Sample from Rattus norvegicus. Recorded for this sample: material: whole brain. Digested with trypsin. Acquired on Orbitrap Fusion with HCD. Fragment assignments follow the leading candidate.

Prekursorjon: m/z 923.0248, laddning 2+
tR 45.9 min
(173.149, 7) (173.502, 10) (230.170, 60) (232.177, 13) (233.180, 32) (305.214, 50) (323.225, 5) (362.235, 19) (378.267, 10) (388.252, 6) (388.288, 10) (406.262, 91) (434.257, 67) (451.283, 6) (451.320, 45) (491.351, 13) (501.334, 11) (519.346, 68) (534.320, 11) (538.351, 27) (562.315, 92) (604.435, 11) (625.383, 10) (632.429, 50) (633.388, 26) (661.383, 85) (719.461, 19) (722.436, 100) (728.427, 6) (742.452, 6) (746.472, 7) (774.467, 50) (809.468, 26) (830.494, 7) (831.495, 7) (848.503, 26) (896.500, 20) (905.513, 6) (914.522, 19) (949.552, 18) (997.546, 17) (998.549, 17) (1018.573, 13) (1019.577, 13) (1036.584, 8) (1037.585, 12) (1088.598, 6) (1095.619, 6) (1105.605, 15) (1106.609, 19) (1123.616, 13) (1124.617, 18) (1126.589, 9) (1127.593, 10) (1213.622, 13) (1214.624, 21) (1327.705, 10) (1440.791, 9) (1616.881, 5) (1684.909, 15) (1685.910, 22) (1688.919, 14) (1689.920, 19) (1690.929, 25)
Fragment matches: tag ion (305.214), a1 (378.267), b1 (406.262), y1 (451.320), a2 (491.351), b2-H2O (501.334), b2 (519.346), y2 (538.351), a3 (604.435), y3 (625.383), b3 (632.429), b4 (719.461), y4 (722.436), y5 (809.468), b5-H2O (830.494), b5-H2O M+1 (831.495), b5 (848.503), y6 (896.500), b6 (949.552), y7 (997.546), y7 M+1 (998.549), b7-H2O (1018.573), b7-H2O M+1 (1019.577), b7 (1036.584), a8 (1095.619), b8-H2O (1105.605), b8-H2O M+1 (1106.609), b8 (1123.616), b8 M+1 (1124.617), y8 (1126.589), y8 M+1 (1127.593), y9 (1213.622)
Match: (+304.21)-TLLSETSSPSSK(+304.21), probability 0.99
Mods: a TMTpro tag on the N-terminus and a TMTpro tag on K12
Error: -2.0 ppm
Share of listed intensity explained: 53%
Protein: ubiquitinyl hydrolase 1 (Usp24, A0A8I6A2B7)
Protein's organism: Rattus norvegicus
Stretches of unproven order: none